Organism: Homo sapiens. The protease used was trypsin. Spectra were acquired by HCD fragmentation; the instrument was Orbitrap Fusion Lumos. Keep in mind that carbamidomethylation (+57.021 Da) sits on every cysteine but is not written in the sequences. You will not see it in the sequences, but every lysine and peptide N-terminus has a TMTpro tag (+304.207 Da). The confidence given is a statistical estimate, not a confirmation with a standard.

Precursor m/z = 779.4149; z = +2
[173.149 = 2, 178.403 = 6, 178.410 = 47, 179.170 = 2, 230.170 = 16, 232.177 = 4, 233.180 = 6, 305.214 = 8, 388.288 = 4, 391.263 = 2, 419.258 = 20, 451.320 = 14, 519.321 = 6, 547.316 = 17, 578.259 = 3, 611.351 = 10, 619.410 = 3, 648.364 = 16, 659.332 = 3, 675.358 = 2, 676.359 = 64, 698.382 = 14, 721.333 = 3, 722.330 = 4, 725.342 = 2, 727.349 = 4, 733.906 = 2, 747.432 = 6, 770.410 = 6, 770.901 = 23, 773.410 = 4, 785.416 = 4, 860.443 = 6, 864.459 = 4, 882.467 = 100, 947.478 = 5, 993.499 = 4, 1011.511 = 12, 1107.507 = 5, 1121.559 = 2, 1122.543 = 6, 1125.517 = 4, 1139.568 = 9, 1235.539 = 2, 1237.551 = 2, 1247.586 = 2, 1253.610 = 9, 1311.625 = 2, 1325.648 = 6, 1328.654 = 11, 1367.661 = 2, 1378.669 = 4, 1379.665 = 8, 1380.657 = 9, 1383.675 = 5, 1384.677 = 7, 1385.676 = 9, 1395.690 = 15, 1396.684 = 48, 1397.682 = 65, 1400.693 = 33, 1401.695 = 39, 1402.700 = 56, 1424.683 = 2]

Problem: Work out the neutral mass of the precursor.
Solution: It is 1556.815 Da, since (m/z − 1.00728) × 2 gives that value.

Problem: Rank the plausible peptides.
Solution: NQEPSSCK - 0.99

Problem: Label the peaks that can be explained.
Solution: y(5) at 882.467 | b(3) at 676.359 | precursor-NH3++ at 770.901 | b(1) at 419.258 | b(2) at 547.316 | a(3) at 648.364 | y(1) at 451.320 | y(3) at 698.382 | y(6) at 1011.511 | y(2) at 611.351 | y(7) at 1139.568 | whole tag at 305.214 | a(2) at 519.321 | b(5) at 860.443 | y(7)-NH3 at 1122.543 | precursor-H2O++ at 770.410 | b(7) at 1107.507 | b(6) at 947.478 | y(4) at 785.416 | b(4) at 773.410 | y(6)-H2O at 993.499 | y(5)-H2O at 864.459 | b(3)-NH3 at 659.332 | a(1) at 391.263 | y(7)-H2O at 1121.559

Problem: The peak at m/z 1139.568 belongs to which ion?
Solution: m/z 1139.568: y(7), the last 7 residues (QEPSSCK), charge 1+.

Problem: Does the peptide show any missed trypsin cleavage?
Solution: None.